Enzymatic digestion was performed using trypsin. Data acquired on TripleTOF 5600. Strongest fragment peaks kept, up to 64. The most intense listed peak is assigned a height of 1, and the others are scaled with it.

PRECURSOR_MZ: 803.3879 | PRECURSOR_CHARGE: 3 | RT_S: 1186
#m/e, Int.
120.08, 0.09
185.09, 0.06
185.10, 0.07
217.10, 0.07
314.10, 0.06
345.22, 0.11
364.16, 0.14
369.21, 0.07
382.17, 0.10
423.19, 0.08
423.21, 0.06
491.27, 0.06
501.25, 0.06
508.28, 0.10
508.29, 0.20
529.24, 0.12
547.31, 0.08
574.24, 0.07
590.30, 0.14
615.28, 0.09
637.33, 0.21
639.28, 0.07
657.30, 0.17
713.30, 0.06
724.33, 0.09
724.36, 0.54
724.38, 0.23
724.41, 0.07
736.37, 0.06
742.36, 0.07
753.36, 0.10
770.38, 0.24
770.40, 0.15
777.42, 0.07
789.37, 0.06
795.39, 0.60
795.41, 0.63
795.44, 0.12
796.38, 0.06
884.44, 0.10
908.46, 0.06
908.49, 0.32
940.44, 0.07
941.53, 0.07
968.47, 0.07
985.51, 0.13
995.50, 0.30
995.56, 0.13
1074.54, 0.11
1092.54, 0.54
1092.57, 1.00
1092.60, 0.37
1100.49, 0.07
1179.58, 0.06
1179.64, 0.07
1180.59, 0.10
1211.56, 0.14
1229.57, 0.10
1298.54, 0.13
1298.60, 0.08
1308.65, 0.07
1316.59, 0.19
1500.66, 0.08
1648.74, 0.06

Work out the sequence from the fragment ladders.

Given a precursor m/z of 803.3879 and a charge of 3+, the neutral mass equals 2407.142 Da.

y series (read from the C-terminus; start 19.018, water plus a proton):
y? 345.22: +326.20 = a gap (residues unknown)
y? 508.29: +163.07 = Y
y? 637.33: +129.04 = E
y? 724.36: +87.03 = S
y? 795.39: +71.03 = A
y? 908.49: +113.10 = L/I
y? 995.50: +87.01 = S
y? 1092.57: +97.07 = P
y? 1308.65: +216.08 = a gap that fits D + T, or E + S (order open)
Whole peptide (MH+) minus the last y ion: 1099.50 = a gap (residues unknown)

Reading the b ions from the N-terminus, with a proton (1.007) as the start:
b? 382.17: +381.16 = a gap (residues unknown)
b? 529.24: +147.07 = F
b? 657.30: +128.06 = Q
b? 770.38: +113.08 = L/I
b? 884.44: +114.06 = N
b? 1229.57: +345.13 = a gap (residues unknown)
b? 1316.59: +87.02 = S
b? 1500.66: +184.07 = a gap that fits P + S (order open)

The complement of y 1308.65 lies 216.07 from b 884.44: a gap that fits D + T, or E + S (order open)
The complement of y 1308.65 lies 129.06 from b 1229.57: E

Combined: [381.16]FQLN[216.07]ESPSLASEY[326.20]. These steps give only the mass of each gap. Read L as L or I.

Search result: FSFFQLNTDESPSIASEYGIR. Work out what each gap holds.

Gap 381.16 -> FSF (381.169)
Gap 216.07 -> TD (216.075)
Gap 326.20 -> GIR (326.207)
Its calculated mass is 2407.133 Da, and the precursor gives 2407.142.

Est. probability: 99%
Peak identities: y3+ 345.22 | y4+ 508.29 | y5+ 637.33 | y6+ 724.36 | y7+ 795.39 | y8+ 908.49 | y9+ 995.50 | y10+ 1092.57 | y11+ 1179.58 | y11++ 590.30 | y12+ 1308.65 | y17++ 940.44 | b3+ 382.17 | b4+ 529.24 | b5+ 657.30 | b6+ 770.38 | b7+ 884.44 | b9+ 1100.49 | b10+ 1229.57 | b11+ 1316.59 | b13+ 1500.66 | y10-H2O+ 1074.54 | b3-H2O+ 364.16 | b5-H2O+ 639.28 | b6-NH3+ 753.36 | b10-H2O+ 1211.56 | b11-H2O+ 1298.54 | int. PSIA 369.21 | F immonium 120.08